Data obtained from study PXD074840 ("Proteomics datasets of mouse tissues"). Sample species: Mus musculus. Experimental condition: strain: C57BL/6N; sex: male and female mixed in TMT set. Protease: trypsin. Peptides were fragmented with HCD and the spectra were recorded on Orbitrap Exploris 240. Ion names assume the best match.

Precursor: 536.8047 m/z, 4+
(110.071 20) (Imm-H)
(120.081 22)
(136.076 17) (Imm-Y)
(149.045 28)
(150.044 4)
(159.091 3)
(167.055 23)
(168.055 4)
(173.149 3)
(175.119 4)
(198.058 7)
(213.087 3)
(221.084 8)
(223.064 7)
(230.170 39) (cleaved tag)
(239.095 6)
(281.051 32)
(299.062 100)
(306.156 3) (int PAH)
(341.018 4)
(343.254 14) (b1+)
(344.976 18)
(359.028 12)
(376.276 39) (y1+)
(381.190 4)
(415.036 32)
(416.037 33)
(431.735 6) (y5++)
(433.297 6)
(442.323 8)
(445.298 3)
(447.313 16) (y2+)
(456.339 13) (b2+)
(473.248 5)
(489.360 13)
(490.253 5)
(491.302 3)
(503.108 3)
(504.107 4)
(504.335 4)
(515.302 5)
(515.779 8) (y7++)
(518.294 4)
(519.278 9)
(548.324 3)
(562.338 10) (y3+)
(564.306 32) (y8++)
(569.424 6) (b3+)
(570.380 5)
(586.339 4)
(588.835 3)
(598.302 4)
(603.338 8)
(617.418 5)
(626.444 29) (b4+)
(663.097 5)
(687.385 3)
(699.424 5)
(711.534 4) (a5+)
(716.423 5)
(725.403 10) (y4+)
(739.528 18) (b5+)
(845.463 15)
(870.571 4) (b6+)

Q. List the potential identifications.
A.
1) (tmt)-LILGLMM(ox)PPAHYDAK(tmt)	95%
2) (tmt)-LILGLM(ox)MPPAHYDAK(tmt)	5%

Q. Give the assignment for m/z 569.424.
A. At m/z 569.424 the ion is b3+, which denotes the first 3 residues (LIL), charge 1+.

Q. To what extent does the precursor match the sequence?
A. The error is -2.0 ppm, given a calculated m/z of 536.8058.

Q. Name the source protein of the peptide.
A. Annexin A6 (Anxa6, P14824), residues 428 to 442; it is shared, with other genes numbering 1.